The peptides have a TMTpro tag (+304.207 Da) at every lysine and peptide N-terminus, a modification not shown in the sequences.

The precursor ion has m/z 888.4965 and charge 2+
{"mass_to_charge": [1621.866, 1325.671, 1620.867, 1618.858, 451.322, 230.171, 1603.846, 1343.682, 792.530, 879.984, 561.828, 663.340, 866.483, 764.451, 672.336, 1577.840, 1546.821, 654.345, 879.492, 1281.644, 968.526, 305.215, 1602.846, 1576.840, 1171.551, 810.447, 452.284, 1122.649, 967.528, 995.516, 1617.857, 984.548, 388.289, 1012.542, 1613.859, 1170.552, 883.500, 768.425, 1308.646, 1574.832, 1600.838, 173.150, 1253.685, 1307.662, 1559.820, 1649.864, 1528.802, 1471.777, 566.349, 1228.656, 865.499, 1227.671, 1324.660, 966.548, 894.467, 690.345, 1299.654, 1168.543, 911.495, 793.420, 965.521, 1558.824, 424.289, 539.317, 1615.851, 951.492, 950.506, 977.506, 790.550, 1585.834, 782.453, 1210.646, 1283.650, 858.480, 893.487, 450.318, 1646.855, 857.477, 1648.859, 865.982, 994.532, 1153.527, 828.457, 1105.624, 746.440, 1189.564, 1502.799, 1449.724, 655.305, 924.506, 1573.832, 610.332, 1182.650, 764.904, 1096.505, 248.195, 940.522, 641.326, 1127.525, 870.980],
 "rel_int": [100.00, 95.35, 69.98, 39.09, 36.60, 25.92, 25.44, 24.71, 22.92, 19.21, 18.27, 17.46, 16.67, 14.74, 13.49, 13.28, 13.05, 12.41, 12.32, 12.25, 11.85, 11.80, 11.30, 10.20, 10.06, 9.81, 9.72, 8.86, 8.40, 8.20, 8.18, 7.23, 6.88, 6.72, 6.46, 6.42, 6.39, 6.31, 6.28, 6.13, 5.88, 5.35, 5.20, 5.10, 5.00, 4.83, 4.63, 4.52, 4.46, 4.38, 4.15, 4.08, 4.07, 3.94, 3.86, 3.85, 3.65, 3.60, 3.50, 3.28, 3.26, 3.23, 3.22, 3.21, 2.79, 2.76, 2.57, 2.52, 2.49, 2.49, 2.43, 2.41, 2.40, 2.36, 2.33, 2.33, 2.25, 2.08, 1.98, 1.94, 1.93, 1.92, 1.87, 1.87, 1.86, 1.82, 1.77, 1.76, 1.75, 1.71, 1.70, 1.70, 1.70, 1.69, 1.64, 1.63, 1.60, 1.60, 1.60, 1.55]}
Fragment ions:
- 451.32: y1
- 566.35: y2
- 764.45: y4
- 865.50: y5
- 966.55: y6
- 1122.65: y7
- 561.83: y7++
- 452.28: b1
- 539.32: b2
- 654.35: b3
- 810.45: b4
- 911.50: b5
- 1012.54: b6
- 1210.65: b8
- 1325.67: b9
- 663.34: b9++
- 746.44: y4-H2O
- 1105.62: y7-NH3
- 610.33: y8-H2O++
- 793.42: b4-NH3
- 893.49: b5-H2O
- 894.47: b5-NH3
- 994.53: b6-H2O
- 995.52: b6-NH3
- 1307.66: b9-H2O
- 1308.65: b9-NH3
- 424.29: a1
- 782.45: a4
- 883.50: a5
- 984.55: a6
- 1182.65: a8
- 879.49: parent-H2O++
- 879.98: parent-NH3++
- 305.22: whole tag
Best candidate: FSDRTTPTDK
Chance of being right: 0.99
PTMs: only the fixed ones
Backbone bonds with an ion: 8 of 9
Precursor neutral mass: 1774.978 Da

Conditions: Sample organism: Mus musculus. The study examines how protein solubility changes in mouse liver with age, profiling soluble and insoluble (insolubilome) protein fractions. Liver tissue fractions from mice of different ages were TMT 18-plex labelled, pooled and fractionated, so each run holds all conditions. Recorded for this sample: run type: fraction series; material: liver; fraction: 40. Proteins were digested with trypsin. MS instrument: Orbitrap Exploris 480 | fragmentation: HCD.